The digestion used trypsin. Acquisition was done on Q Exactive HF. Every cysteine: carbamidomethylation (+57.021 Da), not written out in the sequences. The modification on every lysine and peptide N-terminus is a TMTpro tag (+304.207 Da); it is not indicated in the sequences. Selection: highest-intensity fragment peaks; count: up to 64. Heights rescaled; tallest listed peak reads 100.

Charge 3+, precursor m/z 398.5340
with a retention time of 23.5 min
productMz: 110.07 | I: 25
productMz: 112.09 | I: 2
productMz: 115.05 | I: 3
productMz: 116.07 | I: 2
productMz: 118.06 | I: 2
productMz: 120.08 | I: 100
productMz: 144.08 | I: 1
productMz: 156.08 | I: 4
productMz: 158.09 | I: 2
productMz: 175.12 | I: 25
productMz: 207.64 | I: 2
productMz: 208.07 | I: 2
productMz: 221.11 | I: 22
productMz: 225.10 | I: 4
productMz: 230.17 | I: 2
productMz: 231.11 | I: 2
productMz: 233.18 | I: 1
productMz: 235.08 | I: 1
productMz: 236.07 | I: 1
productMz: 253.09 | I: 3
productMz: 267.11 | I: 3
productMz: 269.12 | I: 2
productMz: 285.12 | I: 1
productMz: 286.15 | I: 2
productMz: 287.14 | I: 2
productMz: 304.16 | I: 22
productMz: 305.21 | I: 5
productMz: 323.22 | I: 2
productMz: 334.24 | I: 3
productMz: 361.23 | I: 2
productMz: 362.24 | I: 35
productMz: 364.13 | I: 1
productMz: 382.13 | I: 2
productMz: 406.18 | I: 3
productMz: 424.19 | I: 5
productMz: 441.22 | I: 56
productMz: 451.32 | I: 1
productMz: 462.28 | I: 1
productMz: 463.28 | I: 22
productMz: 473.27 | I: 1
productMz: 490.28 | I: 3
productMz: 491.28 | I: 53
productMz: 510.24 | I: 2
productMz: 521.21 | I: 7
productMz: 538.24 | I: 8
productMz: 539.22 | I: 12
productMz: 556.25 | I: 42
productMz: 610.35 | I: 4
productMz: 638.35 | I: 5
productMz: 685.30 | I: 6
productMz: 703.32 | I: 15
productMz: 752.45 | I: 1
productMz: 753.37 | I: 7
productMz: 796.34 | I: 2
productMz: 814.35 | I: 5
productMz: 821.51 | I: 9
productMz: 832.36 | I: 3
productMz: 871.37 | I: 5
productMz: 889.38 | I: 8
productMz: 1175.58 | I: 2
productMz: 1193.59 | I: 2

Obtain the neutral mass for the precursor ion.
It comes to 1192.580 Da, via (m/z − 1.00728) × 3.

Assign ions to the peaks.
y1 = 175.12 | y2 = 304.16 | y3 = 441.22 | y3^2 = 221.11 | y4 = 556.25 | y5 = 703.32 | y6 = 832.36 | b1 = 362.24 | b2 = 491.28 | b3 = 638.35 | b4 = 753.37 | b6^2 = 510.24 | y1-NH3 = 158.09 | y2-H2O = 286.15 | y2-NH3 = 287.14 | y3-NH3 = 424.19 | y4-H2O = 538.24 | y4-NH3 = 539.22 | y5-H2O = 685.30 | y6-H2O = 814.35 | b2-H2O = 473.27 | a1 = 334.24 | a2 = 463.28 | a3 = 610.35 | precursor = 1193.59 | int(N(+0.98)H-CO) = 225.10 | int(N(+0.98)H) = 253.09 | int(HE) = 267.11 | int(N(+0.98)HE-H2O) = 364.13 | int(N(+0.98)HE) = 382.13 | imm. H = 110.07 | imm. R-NH3 = 112.09 | imm. F = 120.08 | intact tag = 305.21

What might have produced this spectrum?
GEFN(+0.98)HER (confidence 0.99)

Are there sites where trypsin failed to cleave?
None present.

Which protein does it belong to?
Sodium/potassium-transporting ATPase subunit beta-1 (Atp1b1, P07340), residues 137 to 143.

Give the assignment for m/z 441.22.
Assignment for m/z 441.22: y3, i.e. the last 3 residues (HER), charge 1+.

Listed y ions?
y1, y2, y3, y4, y5 and y6.